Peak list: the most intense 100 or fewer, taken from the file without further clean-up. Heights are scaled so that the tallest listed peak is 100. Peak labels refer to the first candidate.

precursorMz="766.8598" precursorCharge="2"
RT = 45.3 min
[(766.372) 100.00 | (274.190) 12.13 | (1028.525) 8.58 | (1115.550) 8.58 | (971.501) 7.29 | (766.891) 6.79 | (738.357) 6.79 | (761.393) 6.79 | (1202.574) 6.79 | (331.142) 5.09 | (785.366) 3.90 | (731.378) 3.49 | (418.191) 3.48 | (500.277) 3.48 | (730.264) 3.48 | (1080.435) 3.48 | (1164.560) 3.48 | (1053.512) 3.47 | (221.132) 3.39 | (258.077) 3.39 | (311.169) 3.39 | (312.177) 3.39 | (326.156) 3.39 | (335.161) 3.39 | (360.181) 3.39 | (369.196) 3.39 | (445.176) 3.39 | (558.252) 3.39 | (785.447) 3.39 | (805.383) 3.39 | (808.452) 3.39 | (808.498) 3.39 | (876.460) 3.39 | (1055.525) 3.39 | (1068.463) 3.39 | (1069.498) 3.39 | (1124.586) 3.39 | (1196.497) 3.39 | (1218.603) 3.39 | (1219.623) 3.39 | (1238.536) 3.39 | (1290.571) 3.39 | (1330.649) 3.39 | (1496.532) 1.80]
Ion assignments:
y2	312.177
y8	971.501
y9	1028.525
y10	1115.550
y11	1202.574
y12	1330.649
b3	331.142
First choice: MAQSSGWGVMVSHR, probability 90%
Elemental formula: C64H101N21O19S2; Monoisotopic mass: 1531.7024 Da; Error: +1.7 ppm; Intensity explained: 15%; Bonds covered: 6 of 13; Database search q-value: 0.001; Order taken from the database: M1-A2, W7-S12, H13-R14

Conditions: The sample was taken from Oncorhynchus mykiss. Recorded for this sample: material: posterior intestinal mucosa; treatment: Yersinia ruckeri biotype 2 (A7959-11) bath exposure; time: 3 days post exposure; extract: FASP tryptic digest. Protein digestion was performed with trypsin. MS used: TripleTOF 5600.